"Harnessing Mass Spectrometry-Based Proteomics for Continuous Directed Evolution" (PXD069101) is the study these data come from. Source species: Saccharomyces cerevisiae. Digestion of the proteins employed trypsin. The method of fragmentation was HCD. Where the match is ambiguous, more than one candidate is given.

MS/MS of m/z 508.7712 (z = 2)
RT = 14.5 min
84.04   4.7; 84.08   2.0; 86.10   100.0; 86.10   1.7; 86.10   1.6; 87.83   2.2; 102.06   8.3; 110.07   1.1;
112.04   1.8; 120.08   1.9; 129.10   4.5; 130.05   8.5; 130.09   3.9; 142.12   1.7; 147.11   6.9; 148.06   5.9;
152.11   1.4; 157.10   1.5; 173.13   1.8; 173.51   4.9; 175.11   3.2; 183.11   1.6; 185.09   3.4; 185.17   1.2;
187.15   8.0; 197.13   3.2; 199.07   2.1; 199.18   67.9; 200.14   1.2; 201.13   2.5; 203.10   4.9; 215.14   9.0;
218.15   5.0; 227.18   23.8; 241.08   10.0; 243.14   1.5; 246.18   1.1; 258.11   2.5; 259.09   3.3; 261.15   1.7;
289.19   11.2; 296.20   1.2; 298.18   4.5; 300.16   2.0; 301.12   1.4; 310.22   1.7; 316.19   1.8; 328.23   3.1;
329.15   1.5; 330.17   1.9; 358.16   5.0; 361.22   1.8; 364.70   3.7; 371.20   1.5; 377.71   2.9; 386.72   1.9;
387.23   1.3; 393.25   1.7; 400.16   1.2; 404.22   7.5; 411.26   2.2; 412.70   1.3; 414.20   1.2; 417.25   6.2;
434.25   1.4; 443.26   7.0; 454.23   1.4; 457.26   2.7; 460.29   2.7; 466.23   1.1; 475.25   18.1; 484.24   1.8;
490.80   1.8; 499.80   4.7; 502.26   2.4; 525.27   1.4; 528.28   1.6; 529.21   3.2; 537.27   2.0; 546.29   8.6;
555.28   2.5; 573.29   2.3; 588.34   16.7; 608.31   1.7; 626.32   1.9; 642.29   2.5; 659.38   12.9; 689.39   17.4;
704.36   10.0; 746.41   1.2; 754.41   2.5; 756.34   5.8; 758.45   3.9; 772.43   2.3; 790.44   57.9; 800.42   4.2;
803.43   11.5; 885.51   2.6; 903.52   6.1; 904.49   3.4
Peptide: (ac)-SEVIEGNVK - 0.99
Monoisotopic mass: 1015.5186 Da
Explained intensity: 32%
Cleavages seen: 7 of 8
Source protein: FK506-binding protein 1 (FPR1, P20081)
Position in protein: 2-10
Organism: Saccharomyces cerevisiae
Order taken from the database: G6-N7
Fragment ions: 84.04 imm. E-H2O | 84.08 imm. K-NH3 | 86.10 imm. L/I | 102.06 a1 | 129.10 y1-H2O | 130.05 b1 | 130.09 y1-NH3 | 147.11 y1 | 241.08 b2-H2O | 246.18 y2 | 259.09 b2 | 300.16 internal-IEG | 301.12 internal-EGN | 330.17 a3 | 358.16 b3 | 414.20 internal-IEGN | 417.25 y4 | 528.28 y5-H2O | 546.29 y5 | 659.38 y6 | 758.45 y7